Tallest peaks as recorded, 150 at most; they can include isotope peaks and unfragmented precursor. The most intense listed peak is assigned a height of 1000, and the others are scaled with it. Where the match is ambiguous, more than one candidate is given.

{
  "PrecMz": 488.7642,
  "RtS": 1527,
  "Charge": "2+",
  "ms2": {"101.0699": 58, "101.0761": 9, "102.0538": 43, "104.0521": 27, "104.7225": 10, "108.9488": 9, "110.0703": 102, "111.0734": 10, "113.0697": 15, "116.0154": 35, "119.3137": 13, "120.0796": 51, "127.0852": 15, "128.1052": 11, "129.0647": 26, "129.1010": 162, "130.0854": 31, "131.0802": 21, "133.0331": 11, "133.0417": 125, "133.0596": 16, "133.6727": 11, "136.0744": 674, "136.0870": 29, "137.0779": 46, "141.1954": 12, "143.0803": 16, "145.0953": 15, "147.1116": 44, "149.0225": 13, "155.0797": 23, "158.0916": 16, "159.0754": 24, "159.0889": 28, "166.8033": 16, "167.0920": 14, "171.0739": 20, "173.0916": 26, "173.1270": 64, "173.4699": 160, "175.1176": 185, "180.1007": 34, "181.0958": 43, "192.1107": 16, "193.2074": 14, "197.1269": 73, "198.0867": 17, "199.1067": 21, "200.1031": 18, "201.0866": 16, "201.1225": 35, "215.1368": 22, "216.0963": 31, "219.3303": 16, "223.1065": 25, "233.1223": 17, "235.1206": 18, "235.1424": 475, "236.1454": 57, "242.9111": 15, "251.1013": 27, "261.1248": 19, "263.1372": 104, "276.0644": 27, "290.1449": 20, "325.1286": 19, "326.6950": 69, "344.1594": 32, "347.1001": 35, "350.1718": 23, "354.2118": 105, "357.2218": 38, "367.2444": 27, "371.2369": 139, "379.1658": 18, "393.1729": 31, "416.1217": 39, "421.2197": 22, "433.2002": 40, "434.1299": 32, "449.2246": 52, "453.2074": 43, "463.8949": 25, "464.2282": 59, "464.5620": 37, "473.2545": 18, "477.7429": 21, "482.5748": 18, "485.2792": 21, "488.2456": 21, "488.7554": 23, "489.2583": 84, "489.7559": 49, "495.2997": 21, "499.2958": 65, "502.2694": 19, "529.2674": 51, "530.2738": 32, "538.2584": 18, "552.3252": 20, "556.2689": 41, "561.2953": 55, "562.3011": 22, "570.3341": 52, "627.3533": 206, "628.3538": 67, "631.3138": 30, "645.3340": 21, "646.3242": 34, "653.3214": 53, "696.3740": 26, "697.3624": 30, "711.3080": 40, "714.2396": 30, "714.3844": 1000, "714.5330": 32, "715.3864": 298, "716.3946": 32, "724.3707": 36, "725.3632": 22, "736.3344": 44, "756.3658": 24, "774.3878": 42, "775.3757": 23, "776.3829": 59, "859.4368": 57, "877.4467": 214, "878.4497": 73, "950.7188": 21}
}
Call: VYSGAQPVR - secure
Monoisotopic mass: 975.5138 Da
Mass error: +0.1 ppm
Explained intensity: 57%
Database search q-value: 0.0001
From protein: Basement membrane-specific heparan sulfate proteoglycan core protein (H4Q32_015702, A0ABQ8LG78)
Measured neutral mass: 975.514 Da
Peak annotations:
101.0699  imm Q
129.0647  GA internal
136.0744  imm Y
137.0779  imm Y iso1
158.0916  y1-NH3
175.1176  y1
197.1269  PV internal
198.0867  SGA-H2O internal
200.1031  AQ internal
216.0963  SGA internal
223.1065  YS-CO internal
235.1424  a2
236.1454  a2 iso1
251.1013  YS internal
263.1372  b2
350.1718  b3
354.2118  y3-NH3
371.2369  y3
499.2958  y4
570.3341  y5
627.3533  y6
628.3538  y6 iso1
696.3740  y7-H2O
697.3624  y7-NH3
714.3844  y7
715.3864  y7 iso1
716.3946  y7 iso2
859.4368  y8-H2O
877.4467  y8
878.4497  y8 iso1

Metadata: Sample species: Labeo rohita. Experimental condition: material: intestine tissue; treatment: vehicle (PBS injection); time: 48 hours post infection. Proteins were cut into peptides with trypsin. Fragment spectra were generated by HCD and measured on Orbitrap Fusion.